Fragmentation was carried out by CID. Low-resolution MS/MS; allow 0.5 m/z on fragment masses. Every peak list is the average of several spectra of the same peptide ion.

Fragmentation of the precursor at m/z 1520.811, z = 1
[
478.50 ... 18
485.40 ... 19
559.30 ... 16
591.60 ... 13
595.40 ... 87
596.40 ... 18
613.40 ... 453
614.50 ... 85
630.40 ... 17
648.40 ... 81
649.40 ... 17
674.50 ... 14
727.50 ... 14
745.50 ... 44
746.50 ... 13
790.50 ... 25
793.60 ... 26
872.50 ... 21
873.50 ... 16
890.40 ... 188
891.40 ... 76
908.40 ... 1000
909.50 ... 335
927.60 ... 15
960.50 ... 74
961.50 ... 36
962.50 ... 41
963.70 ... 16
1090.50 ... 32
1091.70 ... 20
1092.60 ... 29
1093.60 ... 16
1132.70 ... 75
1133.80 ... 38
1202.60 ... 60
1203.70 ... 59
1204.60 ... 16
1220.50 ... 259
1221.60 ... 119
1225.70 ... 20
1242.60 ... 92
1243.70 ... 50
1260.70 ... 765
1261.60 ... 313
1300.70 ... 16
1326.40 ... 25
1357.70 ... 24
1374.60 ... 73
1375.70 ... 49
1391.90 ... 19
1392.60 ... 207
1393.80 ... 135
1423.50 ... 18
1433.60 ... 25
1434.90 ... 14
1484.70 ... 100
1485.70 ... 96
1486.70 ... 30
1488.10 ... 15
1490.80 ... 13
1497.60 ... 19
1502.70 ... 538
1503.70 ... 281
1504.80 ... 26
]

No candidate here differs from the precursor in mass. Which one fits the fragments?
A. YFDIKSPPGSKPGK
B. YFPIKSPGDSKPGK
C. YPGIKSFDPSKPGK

Answer: C
b and y ions matched: 4 for A, 7 for B and 12 for C.

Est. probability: 99%
Fragment annotation:
595.40  y6-H2O
596.40  y6-H2O 13C
613.40  y6
614.50  y6 13C
890.40  b8-H2O
891.40  b8-H2O 13C
908.40  b8
909.50  b8 13C
962.50  y9
1202.60  b11-H2O
1220.50  b11
1221.60  b11 13C
1242.60  y12-H2O
1243.70  y12-H2O 13C
1260.70  y12
1261.60  y12 13C
1502.70  p-H2O